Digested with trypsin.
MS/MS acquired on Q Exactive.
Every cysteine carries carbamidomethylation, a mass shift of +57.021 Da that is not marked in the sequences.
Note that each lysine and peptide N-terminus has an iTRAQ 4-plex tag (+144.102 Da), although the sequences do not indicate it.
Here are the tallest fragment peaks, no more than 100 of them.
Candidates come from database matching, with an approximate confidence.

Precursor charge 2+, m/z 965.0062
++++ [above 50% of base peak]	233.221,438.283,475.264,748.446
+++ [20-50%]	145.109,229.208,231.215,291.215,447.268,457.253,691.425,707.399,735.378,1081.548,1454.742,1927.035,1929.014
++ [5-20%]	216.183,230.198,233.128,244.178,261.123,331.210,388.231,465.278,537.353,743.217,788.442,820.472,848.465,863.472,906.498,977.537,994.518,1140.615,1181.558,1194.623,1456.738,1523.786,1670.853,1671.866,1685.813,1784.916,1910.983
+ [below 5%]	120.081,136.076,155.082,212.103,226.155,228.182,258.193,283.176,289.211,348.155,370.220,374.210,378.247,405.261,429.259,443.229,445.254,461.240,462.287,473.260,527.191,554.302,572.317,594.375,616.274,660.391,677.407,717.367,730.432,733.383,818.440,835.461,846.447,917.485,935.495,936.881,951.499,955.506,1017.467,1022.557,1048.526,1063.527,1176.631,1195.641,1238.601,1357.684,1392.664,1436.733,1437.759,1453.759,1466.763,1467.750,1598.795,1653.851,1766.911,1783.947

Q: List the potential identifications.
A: VSGSPYISMDGPGVFK
Confidence: 0.99
Not ruled out: -

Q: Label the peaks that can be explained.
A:
ion	m/z
y1	291.215
y2	438.283
y3	537.353
y4	594.375
y5	691.425
y6	748.446
y7	863.472
y8	994.518
y9	1081.548
y10	1194.623
y11	1357.684
y12	1454.742
y14	1598.795
y15	1685.813
b1	244.178
b2	331.210
b3	388.231
b4	475.264
b5	572.317
b6	735.378
b7	848.465
b8	935.495
b10	1181.558
b13	1392.664
y7-NH3	846.447
y9-H2O	1063.527
y10-H2O	1176.631
y12-H2O	1436.733
y13-H2O	1523.786
b3-H2O	370.220
b4-H2O	457.253
b5-H2O	554.302
b6-H2O	717.367
b8-H2O	917.485
b9-H2O	1048.526
a1	216.183
a4	447.268
a7	820.472
parent	1929.014
internal-GP	155.082
internal-GPG	212.103
internal-PY-CO	233.128
internal-PY	261.123
internal-SPY	348.155
internal-PYI	374.210
internal-SPYI	461.240
imm(F)	120.081
imm(Y)	136.076
intact tag	145.109

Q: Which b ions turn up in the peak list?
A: b1, b2, b3, b4, b5, b6, b7, b8, b10 and b13.

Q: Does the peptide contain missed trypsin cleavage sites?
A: Missed cleavages: none.